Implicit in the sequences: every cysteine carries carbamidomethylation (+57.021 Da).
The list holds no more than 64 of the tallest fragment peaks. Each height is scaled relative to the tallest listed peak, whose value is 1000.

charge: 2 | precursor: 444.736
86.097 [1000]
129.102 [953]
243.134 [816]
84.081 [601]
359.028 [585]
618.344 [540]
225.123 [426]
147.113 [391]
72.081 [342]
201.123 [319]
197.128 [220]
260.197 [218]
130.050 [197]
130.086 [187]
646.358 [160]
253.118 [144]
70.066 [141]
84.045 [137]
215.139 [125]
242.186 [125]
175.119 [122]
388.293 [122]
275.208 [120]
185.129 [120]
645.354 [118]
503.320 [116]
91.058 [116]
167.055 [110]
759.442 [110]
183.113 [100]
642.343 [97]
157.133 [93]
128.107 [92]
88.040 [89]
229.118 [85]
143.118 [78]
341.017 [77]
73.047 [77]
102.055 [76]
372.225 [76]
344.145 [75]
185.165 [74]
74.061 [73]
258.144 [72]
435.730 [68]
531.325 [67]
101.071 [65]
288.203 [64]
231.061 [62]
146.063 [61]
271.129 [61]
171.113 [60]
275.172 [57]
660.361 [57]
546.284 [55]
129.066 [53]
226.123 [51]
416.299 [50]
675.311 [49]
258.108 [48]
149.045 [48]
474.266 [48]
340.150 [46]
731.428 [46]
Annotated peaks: 147.11 is y(1), 275.21 is y(2), 388.29 is y(3), 503.32 is y(4), 618.34 is y(5), 731.43 is y(6), 271.13 is b(2), 129.10 is y(1)-H2O, 130.09 is y(1)-NH3, 253.12 is b(2)-H2O, 130.05 is a(1), 243.13 is a(2), 435.73 is parent-H2O²⁺, 344.15 is internal LDD, 84.08 is immonium K-NH3, 86.10 is immonium L/I, 88.04 is immonium D
Best hit: [+42.0106]-DLDDLKK - good
PTMs: acetylation on the N-terminus
Theoretical neutral mass: 887.4600 Da
Matched intensity: 50%
Measured neutral mass: 887.457 Da
Order taken from the database: none

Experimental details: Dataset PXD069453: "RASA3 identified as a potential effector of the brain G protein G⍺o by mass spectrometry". Sample organism: Mus musculus. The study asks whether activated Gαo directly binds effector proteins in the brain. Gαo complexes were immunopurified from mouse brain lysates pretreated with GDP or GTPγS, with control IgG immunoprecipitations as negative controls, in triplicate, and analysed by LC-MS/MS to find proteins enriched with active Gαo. Sample conditions: material: whole brain lysate immunoprecipitate; treatment: anti-Gαo IP, GDP; dose: 100 µM nucleotide; extract: gel plug in-gel tryptic digest. The peptides come from proteins digested with trypsin. Analysis was carried out on Q Exactive Plus.